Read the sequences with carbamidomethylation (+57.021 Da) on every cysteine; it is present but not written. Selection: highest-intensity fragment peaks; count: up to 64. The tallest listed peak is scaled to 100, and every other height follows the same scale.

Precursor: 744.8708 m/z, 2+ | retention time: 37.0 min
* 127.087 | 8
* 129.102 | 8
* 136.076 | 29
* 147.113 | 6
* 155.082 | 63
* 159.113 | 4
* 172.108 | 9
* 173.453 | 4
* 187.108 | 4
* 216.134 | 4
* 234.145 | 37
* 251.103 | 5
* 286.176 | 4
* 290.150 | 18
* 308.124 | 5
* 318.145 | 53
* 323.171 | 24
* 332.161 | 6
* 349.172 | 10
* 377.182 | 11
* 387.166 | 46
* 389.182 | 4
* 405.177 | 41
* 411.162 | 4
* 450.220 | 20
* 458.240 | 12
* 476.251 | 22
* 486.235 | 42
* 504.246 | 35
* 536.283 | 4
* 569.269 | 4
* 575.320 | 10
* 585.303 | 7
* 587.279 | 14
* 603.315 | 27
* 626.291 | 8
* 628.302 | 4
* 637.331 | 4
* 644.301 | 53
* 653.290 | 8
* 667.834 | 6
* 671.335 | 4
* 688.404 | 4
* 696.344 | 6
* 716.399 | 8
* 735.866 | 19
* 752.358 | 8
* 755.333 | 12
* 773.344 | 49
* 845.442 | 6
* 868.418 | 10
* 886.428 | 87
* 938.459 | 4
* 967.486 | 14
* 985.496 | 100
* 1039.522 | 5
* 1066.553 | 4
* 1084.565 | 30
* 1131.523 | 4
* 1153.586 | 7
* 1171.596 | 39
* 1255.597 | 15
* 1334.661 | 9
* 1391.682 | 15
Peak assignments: 147.113 y1 +K | 234.145 y2 +S | 349.172 y3 +D | 450.220 y4 +T | 587.279 y5 +H | 644.301 y6 +G | 773.344 y7 +E | 886.428 y8 +L | 985.496 y9 +V | 1084.565 y10 +V | 1171.596 y11 +S | 1334.661 y12 +Y | 667.834 y12++ | 1391.682 y13 +G | 696.344 y13++ | 155.082 b2 +PG | 318.145 b3 +Y | 405.177 b4 +S | 504.246 b5 +V | 603.315 b6 +V | 716.399 b7 +L | 845.442 b8 +E | 1039.522 b10 +GH | 1255.597 b12 +TD | 628.302 b12++ | 129.102 y1-H2O | 216.134 y2-H2O | 569.269 y5-H2O | 626.291 y6-H2O | 755.333 y7-H2O | 868.418 y8-H2O | 967.486 y9-H2O | 1066.553 y10-H2O | 1153.586 y11-H2O | 387.166 b4-H2O | 486.235 b5-H2O | 585.303 b6-H2O | 127.087 a2 | 290.150 a3 | 377.182 a4 | 476.251 a5 | 575.320 a6 | 688.404 a7 | 735.866 precursor-H2O++ | 159.113 internal SV-CO | 187.108 internal SV | 251.103 internal YS | 286.176 internal SVV | 308.124 internal GYS | 411.162 internal GHTD | 136.076 imm(Y)
Candidate peptides:
1. PGYSVVLEGHTDSK	99%
Modified residues: none
Chemical formula: C65H101N17O23
Calculated monoisotopic mass: 1487.7256 Da
Precursor error: +1.0 ppm
Intensity explained: 92%
Bond coverage: 13 of 13
Source protein: Outer membrane peptidoglycan-binding protein (SMUL_2633, A0AA86ANZ5)
Location: 260-273
Observed mass: 1487.727 Da
Termini: one end was not made by the enzyme

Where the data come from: The study's record names Sulfurospirillum multivorans and Sulfurospirillum cavolei NBRC 109482. Sample details: material: cells; extract: crude extract, short SDS gel cleanup. Digestion of the proteins employed trypsin. The peptide ions were fragmented by HCD; the mass spectrometer was Orbitrap Fusion.